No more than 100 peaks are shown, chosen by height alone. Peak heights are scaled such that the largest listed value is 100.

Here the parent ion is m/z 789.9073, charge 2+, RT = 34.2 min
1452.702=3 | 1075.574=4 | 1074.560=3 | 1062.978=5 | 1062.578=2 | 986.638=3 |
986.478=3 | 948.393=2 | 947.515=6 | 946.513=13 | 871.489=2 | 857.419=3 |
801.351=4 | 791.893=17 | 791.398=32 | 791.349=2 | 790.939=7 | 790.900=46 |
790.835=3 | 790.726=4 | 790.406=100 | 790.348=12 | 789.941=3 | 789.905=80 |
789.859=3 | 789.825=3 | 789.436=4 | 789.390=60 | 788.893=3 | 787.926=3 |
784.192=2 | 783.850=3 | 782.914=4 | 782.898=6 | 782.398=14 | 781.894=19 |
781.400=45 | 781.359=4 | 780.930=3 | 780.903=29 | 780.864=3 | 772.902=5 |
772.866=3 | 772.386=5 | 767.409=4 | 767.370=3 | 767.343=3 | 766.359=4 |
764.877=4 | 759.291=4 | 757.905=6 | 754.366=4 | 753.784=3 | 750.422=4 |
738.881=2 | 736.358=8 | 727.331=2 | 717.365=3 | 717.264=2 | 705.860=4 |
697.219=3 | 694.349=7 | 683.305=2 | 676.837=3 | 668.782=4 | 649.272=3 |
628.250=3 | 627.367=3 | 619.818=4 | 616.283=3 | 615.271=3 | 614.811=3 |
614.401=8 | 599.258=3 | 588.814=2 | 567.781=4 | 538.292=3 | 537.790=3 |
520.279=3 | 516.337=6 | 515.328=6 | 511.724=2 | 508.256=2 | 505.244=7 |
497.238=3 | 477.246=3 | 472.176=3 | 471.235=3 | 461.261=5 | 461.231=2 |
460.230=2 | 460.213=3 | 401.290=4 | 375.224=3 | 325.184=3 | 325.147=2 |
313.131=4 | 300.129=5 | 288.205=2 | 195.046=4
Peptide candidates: {"QVNYQGQM[Oxidation]VNLIR": "99%"}
Modified residues: oxidation on M8 | Calculated mass: 1577.7984 Da | Share of listed intensity explained: 42% | Backbone bonds with an ion: 6 of 12 | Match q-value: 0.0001 | Organism: Bos taurus | Precursor neutral mass: 1577.800 Da | Order not shown by the fragments: Q1-Y4, G6-M8, I12-R13
Peaks accounted for:
mz,ion
790.406,prec++ isotope
789.905,prec++
781.400,prec-NH3++
780.903,prec-H2O++
946.513,y8+
614.401,y5+
505.244,b4+
757.905,prec-CH4SO++
947.515,y8+ isotope
515.328,y4+
401.290,y3+
801.351,b7-NH3+
616.283,b5-NH3+
537.790,y9++
1074.560,y9+
538.292,y9++ isotope
477.246,a4+
717.365,y12-NH3++
288.205,y2+
325.147,b3-NH3+
948.393,b8-NH3+

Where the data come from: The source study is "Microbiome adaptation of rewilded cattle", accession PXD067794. The biological material was derived from Bos taurus. Peptides were generated by digestion with trypsin. Measured on timsTOF Pro.